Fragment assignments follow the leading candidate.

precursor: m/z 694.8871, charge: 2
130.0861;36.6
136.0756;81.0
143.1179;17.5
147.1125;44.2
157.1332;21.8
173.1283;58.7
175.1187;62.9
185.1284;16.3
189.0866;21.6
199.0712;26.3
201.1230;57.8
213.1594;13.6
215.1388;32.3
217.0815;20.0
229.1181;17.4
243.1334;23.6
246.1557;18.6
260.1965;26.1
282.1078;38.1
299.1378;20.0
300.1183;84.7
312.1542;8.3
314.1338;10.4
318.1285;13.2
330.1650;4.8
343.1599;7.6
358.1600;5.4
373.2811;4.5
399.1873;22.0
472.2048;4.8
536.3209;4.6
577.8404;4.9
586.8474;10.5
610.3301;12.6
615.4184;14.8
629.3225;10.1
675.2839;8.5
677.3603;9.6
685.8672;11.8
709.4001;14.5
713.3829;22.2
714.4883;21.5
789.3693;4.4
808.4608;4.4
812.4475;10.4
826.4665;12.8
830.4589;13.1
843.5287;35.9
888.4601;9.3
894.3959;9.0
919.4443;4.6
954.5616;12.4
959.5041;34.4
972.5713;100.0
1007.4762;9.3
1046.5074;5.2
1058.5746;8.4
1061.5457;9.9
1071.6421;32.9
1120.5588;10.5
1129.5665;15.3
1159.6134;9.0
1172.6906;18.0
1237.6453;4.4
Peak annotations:
147.1125  y1
260.1965  y2
373.2811  y3
615.4184  y5
714.4883  y6
843.5287  y7
972.5713  y8
1071.6421  y9
536.3209  y9 2+
1172.6906  y10
586.8474  y10 2+
217.0815  b2
318.1285  b3
675.2839  b6
1129.5665  b10
130.0861  y1-NH3
954.5616  y8-H2O
577.8404  y10-H2O 2+
199.0712  b2-H2O
300.1183  b3-H2O
399.1873  b4-H2O
189.0866  a2
173.1283  internal TV-CO
201.1230  internal TV
229.1181  internal VE
312.1542  internal TVE-H2O
330.1650  internal TVE
343.1599  internal EVN
358.1600  internal VEE
472.2048  internal EEVN
Possible identities:
- DTTVEEVNKILK [near certain]
PTMs: none
Observed mass: 1387.760 Da
Stretches of unproven order: D1-T2, N8-K9

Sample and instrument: enzyme=trypsin. Instrument: Q Exactive.